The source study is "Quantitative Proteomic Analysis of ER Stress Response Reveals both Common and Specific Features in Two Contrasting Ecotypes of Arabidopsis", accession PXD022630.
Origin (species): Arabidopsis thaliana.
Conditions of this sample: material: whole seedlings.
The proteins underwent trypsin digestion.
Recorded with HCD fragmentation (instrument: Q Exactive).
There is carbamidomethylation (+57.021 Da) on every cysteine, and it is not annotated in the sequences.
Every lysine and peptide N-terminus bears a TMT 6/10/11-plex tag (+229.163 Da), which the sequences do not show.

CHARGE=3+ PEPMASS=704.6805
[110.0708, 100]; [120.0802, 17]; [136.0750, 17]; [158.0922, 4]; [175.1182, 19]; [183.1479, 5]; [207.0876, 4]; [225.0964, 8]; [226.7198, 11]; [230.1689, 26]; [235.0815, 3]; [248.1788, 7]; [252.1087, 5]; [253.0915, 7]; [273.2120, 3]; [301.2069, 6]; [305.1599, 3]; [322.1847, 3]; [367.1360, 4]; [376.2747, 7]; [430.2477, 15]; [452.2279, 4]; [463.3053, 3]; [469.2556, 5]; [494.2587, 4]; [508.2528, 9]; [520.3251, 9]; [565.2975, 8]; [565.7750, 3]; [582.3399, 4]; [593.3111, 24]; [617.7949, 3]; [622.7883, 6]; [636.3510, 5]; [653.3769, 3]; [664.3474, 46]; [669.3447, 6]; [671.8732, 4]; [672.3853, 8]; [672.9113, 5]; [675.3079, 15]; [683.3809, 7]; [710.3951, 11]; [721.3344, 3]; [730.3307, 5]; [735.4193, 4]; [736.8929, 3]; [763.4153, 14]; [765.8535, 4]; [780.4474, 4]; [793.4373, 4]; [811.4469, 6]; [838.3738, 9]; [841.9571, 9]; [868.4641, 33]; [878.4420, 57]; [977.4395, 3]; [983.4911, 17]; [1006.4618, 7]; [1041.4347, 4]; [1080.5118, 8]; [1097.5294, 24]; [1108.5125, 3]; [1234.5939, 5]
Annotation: 175.1182 (y1) | 322.1847 (y2) | 469.2556 (y3) | 582.3399 (y4) | 653.3769 (y5) | 710.3951 (y6) | 811.4469 (y7) | 868.4641 (y8) | 983.4911 (y9) | 1097.5294 (y10) | 1234.5939 (y11) | 617.7949 (y11^2) | 675.3079 (y12^2) | 301.2069 (b1) | 430.2477 (b2) | 593.3111 (b3) | 664.3474 (b4) | 763.4153 (b5) | 878.4420 (b6) | 508.2528 (b7^2) | 622.7883 (b9^2) | 730.3307 (b12^2) | 765.8535 (b13^2) | 158.0922 (y1-NH3) | 305.1599 (y2-NH3) | 452.2279 (y3-NH3) | 636.3510 (y5-NH3) | 793.4373 (y7-H2O) | 1080.5118 (y10-NH3) | 721.3344 (b12-H2O^2) | 273.2120 (a1) | 735.4193 (a5) | 225.0964 (internal-DH-CO) | 252.1087 (internal-HN) | 253.0915 (internal-DH) | 367.1360 (internal-DHN) | 110.0708 (immonium H) | 120.0802 (immonium F) | 136.0750 (immonium Y) | 230.1689 (tag ion)
Sequence: AEYAVDHNN[+0.9840]GTGALFFR, confident
PTMs: deamidation on N9 | Explained intensity: 80% | Bonds covered: 16 of 16 | Order taken from the database: none